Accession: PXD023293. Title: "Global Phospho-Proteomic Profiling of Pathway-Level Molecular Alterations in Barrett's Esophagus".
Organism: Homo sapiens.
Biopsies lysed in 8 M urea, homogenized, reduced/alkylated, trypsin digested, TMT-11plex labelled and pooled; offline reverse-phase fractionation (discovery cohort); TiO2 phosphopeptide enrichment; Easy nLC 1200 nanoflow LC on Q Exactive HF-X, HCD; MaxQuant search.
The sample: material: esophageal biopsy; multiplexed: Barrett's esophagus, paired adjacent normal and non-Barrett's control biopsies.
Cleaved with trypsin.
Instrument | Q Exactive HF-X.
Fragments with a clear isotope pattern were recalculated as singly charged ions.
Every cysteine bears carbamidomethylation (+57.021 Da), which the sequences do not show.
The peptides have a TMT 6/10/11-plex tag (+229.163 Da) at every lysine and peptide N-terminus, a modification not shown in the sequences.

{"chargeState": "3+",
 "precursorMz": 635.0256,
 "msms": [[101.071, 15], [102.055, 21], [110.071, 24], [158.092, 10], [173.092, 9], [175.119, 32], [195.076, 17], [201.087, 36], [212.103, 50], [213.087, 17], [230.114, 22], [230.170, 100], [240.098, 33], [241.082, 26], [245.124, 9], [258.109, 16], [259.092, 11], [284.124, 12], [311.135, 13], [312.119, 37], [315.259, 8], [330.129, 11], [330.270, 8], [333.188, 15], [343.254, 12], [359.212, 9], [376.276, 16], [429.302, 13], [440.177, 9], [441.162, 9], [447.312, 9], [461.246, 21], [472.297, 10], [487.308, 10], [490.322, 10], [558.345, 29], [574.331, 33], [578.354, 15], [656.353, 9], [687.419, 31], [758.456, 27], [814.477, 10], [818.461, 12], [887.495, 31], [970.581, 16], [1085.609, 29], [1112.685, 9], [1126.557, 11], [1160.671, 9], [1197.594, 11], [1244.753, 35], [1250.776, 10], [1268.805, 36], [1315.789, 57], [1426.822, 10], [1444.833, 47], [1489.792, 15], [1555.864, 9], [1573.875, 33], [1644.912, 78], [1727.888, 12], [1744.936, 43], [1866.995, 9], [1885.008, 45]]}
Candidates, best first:
* IFVNDDRHVMAK: probable, 90%
Mods: only the fixed ones | Theoretical neutral mass: 1902.0551 Da | Error: -0.1 ppm | Neutral mass: 1902.055 Da
Peaks accounted for:
| m/z | ion |
|---|---|
| 110.071 | H immonium |
| 230.170 | cleaved tag |
| 315.259 | a1 |
| 343.254 | b1 |
| 376.276 | y1 |
| 429.302 | y2-H2O |
| 447.312 | y2 |
| 490.322 | b2 |
| 578.354 | y3 |
| 814.477 | y5 |
| 818.461 | b5 |
| 970.581 | y6 |
| 1085.609 | y7 |